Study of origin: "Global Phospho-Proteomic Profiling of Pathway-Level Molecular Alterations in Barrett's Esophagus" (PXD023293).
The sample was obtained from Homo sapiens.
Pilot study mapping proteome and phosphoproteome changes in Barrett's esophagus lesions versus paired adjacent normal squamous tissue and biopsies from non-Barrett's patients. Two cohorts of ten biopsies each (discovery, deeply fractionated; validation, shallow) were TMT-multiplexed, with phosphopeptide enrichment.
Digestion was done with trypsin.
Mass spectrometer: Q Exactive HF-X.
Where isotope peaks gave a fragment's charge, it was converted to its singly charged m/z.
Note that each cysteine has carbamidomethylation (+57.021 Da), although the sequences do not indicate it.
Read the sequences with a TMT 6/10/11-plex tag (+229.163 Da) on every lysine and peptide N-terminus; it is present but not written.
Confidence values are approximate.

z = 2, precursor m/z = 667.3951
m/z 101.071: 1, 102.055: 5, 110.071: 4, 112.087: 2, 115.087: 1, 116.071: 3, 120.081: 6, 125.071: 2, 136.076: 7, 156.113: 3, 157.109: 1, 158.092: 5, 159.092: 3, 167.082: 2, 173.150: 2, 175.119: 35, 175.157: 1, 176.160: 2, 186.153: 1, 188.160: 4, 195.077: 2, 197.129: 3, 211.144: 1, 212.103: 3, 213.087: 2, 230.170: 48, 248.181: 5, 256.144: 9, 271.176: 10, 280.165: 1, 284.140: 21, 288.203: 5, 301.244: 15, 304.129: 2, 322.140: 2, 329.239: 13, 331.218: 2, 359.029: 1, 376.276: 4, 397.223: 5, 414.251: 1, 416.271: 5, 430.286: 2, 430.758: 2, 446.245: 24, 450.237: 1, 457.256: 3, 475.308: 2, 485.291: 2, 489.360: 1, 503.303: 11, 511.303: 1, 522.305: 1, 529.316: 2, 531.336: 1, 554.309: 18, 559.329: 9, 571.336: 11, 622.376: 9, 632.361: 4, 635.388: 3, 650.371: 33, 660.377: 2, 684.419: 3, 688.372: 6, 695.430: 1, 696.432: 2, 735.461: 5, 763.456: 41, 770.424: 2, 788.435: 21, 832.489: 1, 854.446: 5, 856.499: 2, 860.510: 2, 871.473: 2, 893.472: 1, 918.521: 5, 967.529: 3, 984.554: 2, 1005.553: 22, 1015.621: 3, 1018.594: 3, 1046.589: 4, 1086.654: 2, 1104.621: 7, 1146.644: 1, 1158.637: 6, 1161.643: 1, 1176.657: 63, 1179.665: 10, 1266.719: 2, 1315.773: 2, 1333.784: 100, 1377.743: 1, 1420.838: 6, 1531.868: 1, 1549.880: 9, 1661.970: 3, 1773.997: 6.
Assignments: 175.12 -> y1 +R, 288.20 -> y2 +I, 571.34 -> y4 +PW, 684.42 -> y5 +L, 918.52 -> y7 +SF, 1005.55 -> y8 +S, 329.24 -> b1 +V, 416.27 -> b2 +S, 503.30 -> b3 +S, 650.37 -> b4 +F, 763.46 -> b5 +L, 860.51 -> b6 +P, 1046.59 -> b7 +W, 157.11 -> y1-H2O, 158.09 -> y1-NH3, 271.18 -> y2-NH3, 457.26 -> y3-NH3, 554.31 -> y4-NH3, 485.29 -> b3-H2O, 632.36 -> b4-H2O, 301.24 -> a1, 475.31 -> a3, 622.38 -> a4, 735.46 -> a5, 1018.59 -> a7, 1333.78 -> prec, 304.13 -> int SSF-H2O, 322.14 -> int SSF, 397.22 -> int LPW, 112.09 -> immonium R-NH3, 120.08 -> immonium F, 159.09 -> immonium W, 230.17 -> whole tag
Interpretation: VSSFLPWIR - confident
Share of listed intensity explained: 58%
Backbone bonds with an ion: 8 of 8
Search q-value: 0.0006
Source protein: Cathepsin G (CTSG, P08311)
Protein positions: 231-239
Neutral mass: 1332.776 Da